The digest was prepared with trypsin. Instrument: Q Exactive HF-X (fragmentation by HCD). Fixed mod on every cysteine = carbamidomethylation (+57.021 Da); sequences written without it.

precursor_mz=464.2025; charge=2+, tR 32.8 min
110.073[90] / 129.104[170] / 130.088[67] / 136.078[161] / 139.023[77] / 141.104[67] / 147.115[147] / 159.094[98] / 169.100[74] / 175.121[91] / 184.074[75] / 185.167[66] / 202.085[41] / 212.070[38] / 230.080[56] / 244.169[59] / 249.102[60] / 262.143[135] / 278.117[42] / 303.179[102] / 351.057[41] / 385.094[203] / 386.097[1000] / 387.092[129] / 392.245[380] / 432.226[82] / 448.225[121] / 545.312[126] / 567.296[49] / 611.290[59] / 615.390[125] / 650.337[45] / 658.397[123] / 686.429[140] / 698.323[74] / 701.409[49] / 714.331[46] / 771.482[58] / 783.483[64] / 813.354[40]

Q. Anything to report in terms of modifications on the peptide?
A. Modifications to report: none.

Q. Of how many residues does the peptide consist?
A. Number of residues: 7.

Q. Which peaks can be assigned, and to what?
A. 129.104 y1-H2O; 130.088 y1-NH3; 136.078 Imm-Y; 147.115 y1; 159.094 Imm-W; 202.085 a2; 212.070 b2-H2O; 230.080 b2; 262.143 y2; 448.225 y3; 611.290 y4; 698.323 y5; 813.354 y6

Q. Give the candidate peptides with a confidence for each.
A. NDSYWDK (99%)
Looks chimeric with: NNQQHILLEQR/3 at m/z 464.92, with 175.121 y1; 303.179 y2; 432.226 y3; 545.312 y4; 658.397 y5; 771.482 y6